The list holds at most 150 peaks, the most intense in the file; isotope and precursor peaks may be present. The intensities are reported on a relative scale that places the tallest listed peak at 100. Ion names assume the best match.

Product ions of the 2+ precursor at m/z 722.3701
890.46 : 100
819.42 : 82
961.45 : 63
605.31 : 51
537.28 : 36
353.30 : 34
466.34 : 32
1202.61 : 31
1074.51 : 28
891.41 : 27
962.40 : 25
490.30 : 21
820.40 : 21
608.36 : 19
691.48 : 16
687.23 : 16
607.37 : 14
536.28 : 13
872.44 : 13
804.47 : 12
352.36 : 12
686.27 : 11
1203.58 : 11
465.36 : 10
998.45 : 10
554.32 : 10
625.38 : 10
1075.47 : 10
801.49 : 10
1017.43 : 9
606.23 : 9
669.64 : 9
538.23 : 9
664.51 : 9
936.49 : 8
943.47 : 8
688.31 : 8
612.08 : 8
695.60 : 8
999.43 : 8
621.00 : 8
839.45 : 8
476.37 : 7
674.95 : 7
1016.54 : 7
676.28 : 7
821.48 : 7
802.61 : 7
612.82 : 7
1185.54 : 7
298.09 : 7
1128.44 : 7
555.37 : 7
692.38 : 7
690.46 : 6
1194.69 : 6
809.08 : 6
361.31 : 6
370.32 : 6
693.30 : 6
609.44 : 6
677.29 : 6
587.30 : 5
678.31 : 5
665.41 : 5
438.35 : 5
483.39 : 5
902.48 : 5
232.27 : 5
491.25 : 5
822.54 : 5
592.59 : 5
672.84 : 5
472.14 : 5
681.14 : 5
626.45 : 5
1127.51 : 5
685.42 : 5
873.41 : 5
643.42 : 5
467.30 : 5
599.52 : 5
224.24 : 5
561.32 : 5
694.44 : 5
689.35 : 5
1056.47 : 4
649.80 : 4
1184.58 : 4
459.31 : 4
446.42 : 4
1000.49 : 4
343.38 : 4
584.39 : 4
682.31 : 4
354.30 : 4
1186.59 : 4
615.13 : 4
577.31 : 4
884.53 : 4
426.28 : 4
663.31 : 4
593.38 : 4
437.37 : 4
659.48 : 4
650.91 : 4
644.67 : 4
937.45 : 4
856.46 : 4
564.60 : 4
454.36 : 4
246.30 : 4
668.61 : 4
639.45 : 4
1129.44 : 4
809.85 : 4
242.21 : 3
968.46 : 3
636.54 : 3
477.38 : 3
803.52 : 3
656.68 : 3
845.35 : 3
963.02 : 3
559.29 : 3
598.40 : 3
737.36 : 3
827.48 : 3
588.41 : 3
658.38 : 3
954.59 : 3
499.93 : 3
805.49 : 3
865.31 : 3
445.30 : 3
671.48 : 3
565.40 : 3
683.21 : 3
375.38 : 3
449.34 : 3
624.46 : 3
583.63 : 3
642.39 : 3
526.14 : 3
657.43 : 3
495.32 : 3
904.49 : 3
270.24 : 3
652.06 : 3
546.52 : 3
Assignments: 232.27 = y2, 361.31 = y3, 490.30 = y4, 605.31 = y5, 819.42 = y7, 890.46 = y8, 961.45 = y9, 1074.51 = y10, 1202.61 = y11, 242.21 = b2, 370.32 = b3, 483.39 = b4, 554.32 = b5, 625.38 = b6, 839.45 = b8, 954.59 = b9, 587.30 = y5-H2O, 801.49 = y7-H2O, 872.44 = y8-H2O, 943.47 = y9-H2O, 224.24 = b2-H2O, 352.36 = b3-H2O, 353.30 = b3-NH3, 465.36 = b4-H2O, 466.34 = b4-NH3, 536.28 = b5-H2O, 537.28 = b5-NH3, 607.37 = b6-H2O, 608.36 = b6-NH3, 936.49 = b9-H2O, 354.30 = b3-NH3 13C, 467.30 = b4-NH3 13C, 491.25 = y4 13C, 538.23 = b5-NH3 13C, 606.23 = y5 13C, 609.44 = b6-NH3 13C, 626.45 = b6 13C, 820.40 = y7 13C, 891.41 = y8 13C, 962.40 = y9 13C, 1075.47 = y10 13C, 1203.58 = y11 13C
Peptide call: QIQLAATLDEEGR (confidence 0.99)
Modified residues: none; Elemental formula: C60H102N18O23; Theoretical neutral mass: 1442.7365 Da; Matched intensity: 59%; Bonds covered: 9 of 12; Protein match: NADH dehydrogenase (ndh, Q88Q70); Position in protein: 90-102

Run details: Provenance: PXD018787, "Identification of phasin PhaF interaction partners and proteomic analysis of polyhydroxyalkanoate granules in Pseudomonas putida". The material is from Pseudomonas putida KT2440. Experimental condition: strain: KT2440; material: PHA granules; medium: M63 nitrogen-limited minimal medium with 15 mM sodium octanoate; time: 24 hours; extract: sucrose gradient granule isolation. Protein cleavage by trypsin. Fragmentation was carried out by CID, with LTQ Orbitrap Velos as the instrument. Expect fragment mass errors of up to 0.5 m/z.